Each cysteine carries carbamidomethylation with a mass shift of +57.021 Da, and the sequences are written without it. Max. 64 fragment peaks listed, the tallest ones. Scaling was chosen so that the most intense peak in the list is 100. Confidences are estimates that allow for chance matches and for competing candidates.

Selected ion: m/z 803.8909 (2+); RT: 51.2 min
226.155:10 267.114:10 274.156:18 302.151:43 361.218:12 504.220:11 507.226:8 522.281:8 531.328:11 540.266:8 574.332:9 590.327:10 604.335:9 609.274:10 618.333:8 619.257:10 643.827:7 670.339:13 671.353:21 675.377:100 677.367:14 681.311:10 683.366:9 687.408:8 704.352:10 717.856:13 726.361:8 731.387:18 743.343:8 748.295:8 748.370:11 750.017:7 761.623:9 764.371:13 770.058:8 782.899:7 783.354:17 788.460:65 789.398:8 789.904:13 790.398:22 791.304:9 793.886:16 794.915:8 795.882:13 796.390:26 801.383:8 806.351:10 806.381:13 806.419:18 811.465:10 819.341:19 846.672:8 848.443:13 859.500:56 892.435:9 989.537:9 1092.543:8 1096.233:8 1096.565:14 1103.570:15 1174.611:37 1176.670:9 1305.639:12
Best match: (+26)-KM(ox)MADEALGSGLVSR
How sure: less likely
Measured neutral mass: 1605.767 Da
Interpreted peaks: 361.218 = y3 | 531.328 = y5 | 675.377 = y7 | 788.460 = y8 | 859.500 = y9 | 1103.570 = y11 | 1174.611 = y12 | 1305.639 = y13 | 302.151 = b2 | 619.257 = b5 | 748.295 = b6 | 819.341 = b7 | 274.156 = a2

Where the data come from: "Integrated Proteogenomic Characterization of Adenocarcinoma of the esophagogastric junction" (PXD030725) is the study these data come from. This sample is of Homo sapiens origin. The sample: material: esophagogastric junction tissue. Proteins were digested with trypsin. Instrument used: autoflex.